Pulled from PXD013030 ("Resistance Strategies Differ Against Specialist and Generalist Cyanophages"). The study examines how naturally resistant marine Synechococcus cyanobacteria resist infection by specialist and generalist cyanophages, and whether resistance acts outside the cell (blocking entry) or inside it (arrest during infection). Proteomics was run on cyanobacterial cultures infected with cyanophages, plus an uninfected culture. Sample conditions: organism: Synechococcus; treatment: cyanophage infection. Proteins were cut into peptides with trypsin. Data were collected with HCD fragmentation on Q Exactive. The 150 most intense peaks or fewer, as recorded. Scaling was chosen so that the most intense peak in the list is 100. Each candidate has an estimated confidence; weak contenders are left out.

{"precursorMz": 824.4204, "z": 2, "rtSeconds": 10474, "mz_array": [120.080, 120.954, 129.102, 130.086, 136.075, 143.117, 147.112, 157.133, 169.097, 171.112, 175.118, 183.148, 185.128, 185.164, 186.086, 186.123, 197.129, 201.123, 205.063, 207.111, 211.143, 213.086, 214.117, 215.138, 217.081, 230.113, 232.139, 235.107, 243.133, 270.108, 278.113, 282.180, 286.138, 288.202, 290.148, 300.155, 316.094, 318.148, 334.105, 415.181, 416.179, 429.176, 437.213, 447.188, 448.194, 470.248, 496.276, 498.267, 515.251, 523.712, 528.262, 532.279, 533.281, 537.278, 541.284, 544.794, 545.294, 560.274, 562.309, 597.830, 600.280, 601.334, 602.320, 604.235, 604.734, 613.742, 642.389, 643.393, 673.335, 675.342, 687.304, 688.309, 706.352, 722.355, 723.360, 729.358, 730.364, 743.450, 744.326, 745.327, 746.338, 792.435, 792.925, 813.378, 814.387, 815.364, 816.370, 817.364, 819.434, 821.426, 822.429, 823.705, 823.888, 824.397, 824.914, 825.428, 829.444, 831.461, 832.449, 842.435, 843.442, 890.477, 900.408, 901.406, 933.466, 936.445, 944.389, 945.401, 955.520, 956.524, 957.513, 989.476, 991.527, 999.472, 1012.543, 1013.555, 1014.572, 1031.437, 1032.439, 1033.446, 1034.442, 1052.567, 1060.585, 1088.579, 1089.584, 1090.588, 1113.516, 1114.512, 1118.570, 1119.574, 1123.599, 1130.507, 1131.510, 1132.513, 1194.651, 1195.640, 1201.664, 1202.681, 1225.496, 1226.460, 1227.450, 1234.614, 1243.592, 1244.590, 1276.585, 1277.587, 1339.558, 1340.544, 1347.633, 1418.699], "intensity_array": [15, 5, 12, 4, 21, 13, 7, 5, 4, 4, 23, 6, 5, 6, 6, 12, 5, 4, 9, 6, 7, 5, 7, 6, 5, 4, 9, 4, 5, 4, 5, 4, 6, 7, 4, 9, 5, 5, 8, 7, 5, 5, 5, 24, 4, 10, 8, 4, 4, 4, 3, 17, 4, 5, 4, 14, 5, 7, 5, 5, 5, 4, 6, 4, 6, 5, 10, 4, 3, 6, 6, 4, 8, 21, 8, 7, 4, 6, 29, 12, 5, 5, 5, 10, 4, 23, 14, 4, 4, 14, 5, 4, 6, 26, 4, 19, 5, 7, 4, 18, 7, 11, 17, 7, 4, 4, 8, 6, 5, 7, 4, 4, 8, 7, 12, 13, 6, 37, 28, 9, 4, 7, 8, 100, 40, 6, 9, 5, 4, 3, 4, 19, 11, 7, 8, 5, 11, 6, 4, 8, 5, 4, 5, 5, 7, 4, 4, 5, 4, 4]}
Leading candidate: LEGM(ox)LPGLVGQSFAGR
Confidence in the match: 0.90
Competing matches: none found
Calculated monoisotopic mass: 1646.8450 Da | Mass error: -11.4 ppm | Explained intensity: 30% | Precursor neutral mass: 1646.826 Da | Order taken from the database: L1-E2, G7-L8, G10-Q11, S12-A14
Annotated peaks: immonium F at 120.080; y1 at 175.118; a2 at 215.138; y2 at 232.139; b2 at 243.133; b3 at 300.155; int. EGM(ox)-H2O at 316.094; int. GM(ox)L at 318.148; int. EGM(ox) at 334.105; b4-H2O at 429.176; b4 at 447.188; b4 13C at 448.194; b5-CH4SO at 496.276; a5 at 532.279; a5 13C at 533.281; y5 at 537.278; y11++ at 544.794; y11++ 13C at 545.294; b5 at 560.274; y12++ at 601.334; y7 at 722.355; y7 13C at 723.360; y8 at 821.426; y8 13C at 822.429; y10 at 991.527; y11 at 1088.579; y11 13C at 1089.584; y11 13C2 at 1090.588; y12 at 1201.664
Likely co-fragmented peptide: LRNESELPIAAYNVSGEYSMVK/3 at m/z 824.08, with y1 at 147.112; y7 at 813.378; b7 at 842.435; y8 at 900.408; y9 at 999.472; b9 at 1052.567; y10 at 1113.516; b10 at 1123.599; b11 at 1194.651; y11 at 1276.585